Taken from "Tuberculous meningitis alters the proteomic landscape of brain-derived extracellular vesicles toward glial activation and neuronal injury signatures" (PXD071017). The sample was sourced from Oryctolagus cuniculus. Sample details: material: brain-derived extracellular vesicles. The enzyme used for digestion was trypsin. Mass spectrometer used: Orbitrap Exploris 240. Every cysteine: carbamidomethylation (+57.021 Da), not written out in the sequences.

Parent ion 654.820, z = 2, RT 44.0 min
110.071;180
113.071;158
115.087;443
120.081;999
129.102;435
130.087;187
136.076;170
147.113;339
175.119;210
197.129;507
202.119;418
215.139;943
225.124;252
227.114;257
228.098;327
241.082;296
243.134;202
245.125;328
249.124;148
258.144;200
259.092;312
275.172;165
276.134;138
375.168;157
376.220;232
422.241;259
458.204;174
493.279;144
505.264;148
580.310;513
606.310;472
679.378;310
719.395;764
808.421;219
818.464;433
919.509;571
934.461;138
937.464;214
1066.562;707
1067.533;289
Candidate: ELEEEVSAFQK
P(correct): 99%
PTMs: none; Chemical formula: C57H89N13O22; Monoisotopic mass: 1307.6245 Da; Share of listed intensity explained: 40%; From protein: Septin 11 (SEPTIN11, A0A5F9CT31); Position in protein: 428-438; Organism: Oryctolagus cuniculus; Order not shown by the fragments: E1-L2
Ion assignments:
120.08  imm F
215.14  a(2)
580.31  y(5)
129.10  y(1)-18
147.11  y(1)
679.38  y(6)
422.24  y(3)
225.12  b(2)-18
808.42  y(7)
937.46  y(8)
243.13  b(2)
258.14  y(2)-17
130.09  y(1)-17
275.17  y(2)
493.28  y(4)